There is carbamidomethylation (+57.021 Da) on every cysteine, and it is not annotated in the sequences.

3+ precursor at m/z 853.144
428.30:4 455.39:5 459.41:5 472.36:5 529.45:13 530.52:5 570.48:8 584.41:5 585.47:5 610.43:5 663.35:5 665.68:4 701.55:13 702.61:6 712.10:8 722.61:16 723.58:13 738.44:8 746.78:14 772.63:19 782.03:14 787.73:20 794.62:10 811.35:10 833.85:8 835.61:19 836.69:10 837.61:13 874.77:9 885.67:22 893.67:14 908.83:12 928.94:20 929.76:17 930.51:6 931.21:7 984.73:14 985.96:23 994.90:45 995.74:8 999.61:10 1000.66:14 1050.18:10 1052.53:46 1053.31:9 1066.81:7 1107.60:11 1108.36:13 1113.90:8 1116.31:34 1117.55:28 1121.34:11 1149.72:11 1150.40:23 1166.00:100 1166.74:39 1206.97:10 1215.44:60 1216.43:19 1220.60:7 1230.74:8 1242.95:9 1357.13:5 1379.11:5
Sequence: KVVQDQIALAINEEVLALEAAGIK with a sodium ion in place of a proton (+21.982 Da) (unlocalised) - 90%
Annotated peaks:
428.30 4 none
455.39 5 b4
459.41 5 y5
472.36 5 none
529.45 13 none
530.52 5 none
570.48 8 none
584.41 5 none
585.47 5 none
610.43 5 none
663.35 5 none
665.68 4 none
701.55 13 y7
702.61 6 y7 13C
712.10 8 none
722.61 16 none
723.58 13 none
738.44 8 none
746.78 14 y14^2
772.63 19 y8
782.03 14 y15^2
787.73 20 b14^2
794.62 10 b7-NH3
811.35 10 none
833.85 8 none
835.61 19 none
836.69 10 none
837.61 13 none
874.77 9 none
885.67 22 y9
893.67 14 b16^2
908.83 12 none
928.94 20 none
929.76 17 none
930.51 6 y18^2
931.21 7 none
984.73 14 y10
985.96 23 b18^2 or y19-H2O^2
994.90 45 y19^2
995.74 8 none
999.61 10 none
1000.66 14 none
1050.18 10 b19^2
1052.53 46 y20^2
1053.31 9 none
1066.81 7 b10
1107.60 11 none
1108.36 13 none
1113.90 8 y11
1116.31 34 y21^2
1117.55 28 none
1121.34 11 b21^2
1149.72 11 b22^2
1150.40 23 none
1166.00 100 y22^2
1166.74 39 none
1206.97 10 none
1215.44 60 y23^2
1216.43 19 none
1220.60 7 none
1230.74 8 none
1242.95 9 none
1357.13 5 none
1379.11 5 none

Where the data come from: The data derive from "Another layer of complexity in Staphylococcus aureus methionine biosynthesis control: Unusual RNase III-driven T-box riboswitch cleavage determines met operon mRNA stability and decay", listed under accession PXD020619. The sample was sourced from Staphylococcus aureus subsp. aureus str. Newman. Sample details: strain: Newman; material: cells; medium: chemically defined medium without methionine; treatment: methionine addition after methionine deprivation; dose: 10 mM methionine. Protease used: trypsin. The fragment scans are low resolution (about ±0.5 m/z).